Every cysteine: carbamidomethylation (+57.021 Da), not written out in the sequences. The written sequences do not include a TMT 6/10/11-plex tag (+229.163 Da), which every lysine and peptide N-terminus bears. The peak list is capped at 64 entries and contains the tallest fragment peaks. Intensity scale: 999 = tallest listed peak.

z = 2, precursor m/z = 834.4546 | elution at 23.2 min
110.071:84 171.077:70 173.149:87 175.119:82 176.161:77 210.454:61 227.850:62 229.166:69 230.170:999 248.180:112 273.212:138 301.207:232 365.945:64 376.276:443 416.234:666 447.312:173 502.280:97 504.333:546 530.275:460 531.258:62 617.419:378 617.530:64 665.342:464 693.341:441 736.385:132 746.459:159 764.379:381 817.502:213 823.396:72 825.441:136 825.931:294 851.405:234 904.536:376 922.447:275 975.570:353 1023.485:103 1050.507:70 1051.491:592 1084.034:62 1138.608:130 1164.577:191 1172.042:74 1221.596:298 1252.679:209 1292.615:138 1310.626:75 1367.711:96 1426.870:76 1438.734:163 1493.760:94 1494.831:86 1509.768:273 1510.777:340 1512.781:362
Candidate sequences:
1) ADNYASAELGAK, 0.99
Elemental formula: C67[13C]8H120N16[15N]2O24 | Calculated mass: 1666.8932 Da | Precursor mass error: +0.9 ppm | Backbone bonds with an ion: 11 of 11 | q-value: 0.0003 | Protein: Retinol-binding protein 3 (RBP3, P10745) | Protein positions: 949-960 | Species: Homo sapiens | Neutral mass: 1666.895 Da | Termini: one end was not made by the enzyme | Residues whose order the peaks leave open: none
Peak identities:
230.170 tag ion
273.212 a1
301.207 b1
376.276 y1
416.234 b2
447.312 y2
502.280 a3
504.333 y3
530.275 b3
617.419 y4
665.342 a4
693.341 b4
736.385 a5
746.459 y5
764.379 b5
817.502 y6
825.441 prec-H2O++
825.931 prec-NH3++
851.405 b6
904.536 y7
922.447 b7
975.570 y8
1051.491 b8
1164.577 b9
1221.596 b10
1252.679 y10
1292.615 b11
1367.711 y11

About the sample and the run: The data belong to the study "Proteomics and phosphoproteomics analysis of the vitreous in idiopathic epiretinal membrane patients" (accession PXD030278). Derived from Homo sapiens. Sample conditions: material: vitreous humor. Enzymatic digestion was performed using trypsin. Instrument: Orbitrap Exploris 480, HCD.